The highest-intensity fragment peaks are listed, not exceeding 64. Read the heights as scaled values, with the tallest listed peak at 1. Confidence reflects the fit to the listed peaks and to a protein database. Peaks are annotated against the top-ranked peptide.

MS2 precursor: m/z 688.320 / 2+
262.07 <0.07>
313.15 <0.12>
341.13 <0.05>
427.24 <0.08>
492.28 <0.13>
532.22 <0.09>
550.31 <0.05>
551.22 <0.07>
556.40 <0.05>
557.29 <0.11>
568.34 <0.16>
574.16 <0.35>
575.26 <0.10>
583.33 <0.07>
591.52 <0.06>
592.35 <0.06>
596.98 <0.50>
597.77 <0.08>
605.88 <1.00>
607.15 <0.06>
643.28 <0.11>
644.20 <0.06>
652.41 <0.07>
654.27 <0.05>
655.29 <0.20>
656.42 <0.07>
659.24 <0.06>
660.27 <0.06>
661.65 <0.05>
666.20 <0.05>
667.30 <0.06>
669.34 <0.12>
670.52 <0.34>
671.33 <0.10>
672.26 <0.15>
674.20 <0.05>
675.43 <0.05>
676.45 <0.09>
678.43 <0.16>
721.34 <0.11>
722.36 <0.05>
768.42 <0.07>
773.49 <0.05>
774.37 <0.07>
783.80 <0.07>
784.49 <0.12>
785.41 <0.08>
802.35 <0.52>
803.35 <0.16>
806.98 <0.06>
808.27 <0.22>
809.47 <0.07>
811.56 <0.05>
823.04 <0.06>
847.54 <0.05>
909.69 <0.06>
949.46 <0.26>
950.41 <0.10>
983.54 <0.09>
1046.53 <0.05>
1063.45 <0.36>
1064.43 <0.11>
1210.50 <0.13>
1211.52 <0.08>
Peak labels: 313.15 is y(2), 427.24 is y(3), 574.16 is y(4), 721.34 is y(5), 808.27 is y(6), 568.34 is b(5), 655.29 is b(6), 802.35 is b(7), 949.46 is b(8), 1063.45 is b(9), 1210.50 is b(10), 557.29 is y(4)-NH3, 550.31 is b(5)-H2O, 551.22 is b(5)-NH3, 1046.53 is b(9)-NH3, 774.37 is a(7), 575.26 is y(4) isotope, 656.42 is b(6) isotope, 722.36 is y(5) isotope, 803.35 is b(7) isotope, 950.41 is b(8) isotope, 1064.43 is b(9) isotope, 1211.52 is b(10) isotope
Call: QVPNESFFNFF (99%)
Calculated mass: 1374.6245 Da
Matched intensity: 43%
Bond coverage: 6 of 10
Termini: one end was not made by the enzyme
Order not fixed by the main ion series: Q1-E5

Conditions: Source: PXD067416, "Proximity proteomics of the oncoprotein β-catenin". The sample analysed here came from Homo sapiens. Recorded for this sample: strain: HEK293T; material: cells, streptavidin pull-down of biotinylated proteins; treatment: biotin; dose: 50 µM biotin; time: 18 h biotin labelling; medium: DMEM with 10% fetal bovine serum. The proteins underwent trypsin digestion. Measured on LTQ Orbitrap Velos (CID). Fragments were measured at unit resolution, so match them within 0.5 m/z.